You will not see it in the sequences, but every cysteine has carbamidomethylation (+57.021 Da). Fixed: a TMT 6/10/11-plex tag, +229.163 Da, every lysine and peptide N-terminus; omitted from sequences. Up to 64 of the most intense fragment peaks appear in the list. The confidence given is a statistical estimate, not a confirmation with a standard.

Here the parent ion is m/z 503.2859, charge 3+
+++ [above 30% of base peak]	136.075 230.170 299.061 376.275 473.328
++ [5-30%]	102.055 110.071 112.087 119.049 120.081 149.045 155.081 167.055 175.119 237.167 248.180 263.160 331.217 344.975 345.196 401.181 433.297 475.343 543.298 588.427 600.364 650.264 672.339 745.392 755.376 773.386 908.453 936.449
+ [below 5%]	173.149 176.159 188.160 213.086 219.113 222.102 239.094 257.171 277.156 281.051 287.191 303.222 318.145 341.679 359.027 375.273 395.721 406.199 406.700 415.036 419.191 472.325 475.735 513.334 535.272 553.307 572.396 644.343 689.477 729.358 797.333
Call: TPDETYVPK
Match confidence: 0.99
PTMs: only the fixed ones
Formula: C63[13C]8H112N12[15N]2O21
Intensity explained: 59%
Protein: Albumin (ALB, P02769)
Protein positions: 515-523
Neutral mass: 1506.836 Da
Specificity: one end was not made by the enzyme
Annotation:
mz,ion
102.055,imm(E)
136.075,imm(Y)
213.086,int(PD)
230.170,whole tag
237.167,y2++
303.222,a1
331.217,b1
376.275,y1
473.328,y2
543.298,b3
572.396,y3
644.343,a4
672.339,b4
745.392,a5
755.376,b5-H2O
773.386,b5
908.453,a6
936.449,b6

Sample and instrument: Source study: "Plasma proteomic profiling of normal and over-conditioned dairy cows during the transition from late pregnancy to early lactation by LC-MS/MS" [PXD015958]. The sample was sourced from Bos taurus. The digestion used trypsin. Acquisition instrument: Q Exactive Plus.